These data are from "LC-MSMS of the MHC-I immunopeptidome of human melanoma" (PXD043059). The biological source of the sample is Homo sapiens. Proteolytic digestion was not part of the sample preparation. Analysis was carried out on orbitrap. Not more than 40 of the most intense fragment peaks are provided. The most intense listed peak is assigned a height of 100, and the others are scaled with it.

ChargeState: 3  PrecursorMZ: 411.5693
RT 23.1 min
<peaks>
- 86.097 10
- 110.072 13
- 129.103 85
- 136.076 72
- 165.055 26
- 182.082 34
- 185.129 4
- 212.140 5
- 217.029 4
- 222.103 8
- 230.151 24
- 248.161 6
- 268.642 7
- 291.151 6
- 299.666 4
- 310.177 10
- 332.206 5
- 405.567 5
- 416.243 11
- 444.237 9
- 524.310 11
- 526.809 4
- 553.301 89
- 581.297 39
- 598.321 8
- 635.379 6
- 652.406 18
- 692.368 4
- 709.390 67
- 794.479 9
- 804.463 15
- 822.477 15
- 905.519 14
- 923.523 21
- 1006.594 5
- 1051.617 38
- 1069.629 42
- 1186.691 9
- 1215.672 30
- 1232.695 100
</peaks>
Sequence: RTWHKITKY
Match probability: 0.99
PTMs: none; Molecular formula: C58H89N17O13; Calculated mass: 1231.6826 Da; Error: +2.8 ppm; Cleavages seen: 6 of 8; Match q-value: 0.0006; From protein: Protein cramped-like (CRAMP1, Q96RY5); Species: Homo sapiens; Measured neutral mass: 1231.686 Da; Residues whose order the peaks leave open: R1-W3
Assigned peaks:
1232.695 prec
553.301 a4
136.076 Y immonium
709.390 b5
581.297 b4
1051.617 b8
182.082 y1
230.151 internal-TK
923.523 b7
652.406 y5
804.463 b6-H2O
822.477 b6
905.519 b7-H2O
110.072 H immonium
416.243 a3
524.310 y4
86.097 L/I immonium
310.177 y2
794.479 a6
444.237 b3
291.151 b4^2
635.379 y5-NH3
405.567 prec-H2O^3
212.140 internal-TK-H2O
692.368 b5-NH3